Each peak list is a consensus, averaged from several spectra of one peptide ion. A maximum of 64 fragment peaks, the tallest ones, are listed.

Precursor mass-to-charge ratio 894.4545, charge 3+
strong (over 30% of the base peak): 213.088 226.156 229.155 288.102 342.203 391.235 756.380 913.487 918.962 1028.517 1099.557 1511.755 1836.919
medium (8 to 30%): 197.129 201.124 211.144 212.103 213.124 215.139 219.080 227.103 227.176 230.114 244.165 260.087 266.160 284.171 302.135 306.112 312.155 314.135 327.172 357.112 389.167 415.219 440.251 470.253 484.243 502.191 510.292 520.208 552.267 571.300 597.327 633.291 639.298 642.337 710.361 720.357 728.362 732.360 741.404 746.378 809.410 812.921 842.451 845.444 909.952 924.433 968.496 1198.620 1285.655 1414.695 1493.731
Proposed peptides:
1. MSSVDILVPDLPESVADATVATWHK - high
Modified residues: none; Molecular formula: C119H189N29O39S; Calculated mass: 2680.3418 Da; Explained intensity: 73%; Bond coverage: 20 of 24; From protein: Dihydrolipoyllysine-residue succinyltransferase component of 2-oxoglutarate dehydrogenase complex (sucB, P0AFG6); Location: 1-25; Order not fixed by the main ion series: M1-S2, V4-D5, P9-D10, H24-K25
Explained peaks: y2 284.171; y3 470.253; y4 571.300; y5 642.337; y6 741.404; y7 842.451; y8 913.487; y9 1028.517; y10 1099.557; y11 1198.620; y12 1285.655; y13 1414.695; y14 1511.755; y14^2 756.380; y15^2 812.921; y17 1836.919; y17^2 918.962; y18^2 968.496; b2 219.080; b3 306.112; b5 520.208; b6 633.291; b7 746.378; b8 845.444; y2-H2O 266.160; y14-H2O 1493.731; y17-H2O^2 909.952; b3-H2O 288.102; b7-H2O 728.362; internal VP 197.129; internal TV 201.124; internal LP 211.144; internal PD 213.088; internal PE 227.103; internal IL 227.176; internal SVD 302.135; internal VPD 312.155; internal PES 314.135; internal DIL 342.203; internal SSVD 389.167; internal SVDI 415.219; internal PESVA 484.243; internal PDLPE 552.267; internal PDLPES 639.298

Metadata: Sample species: Escherichia coli. Precursor fragmentation: HCD.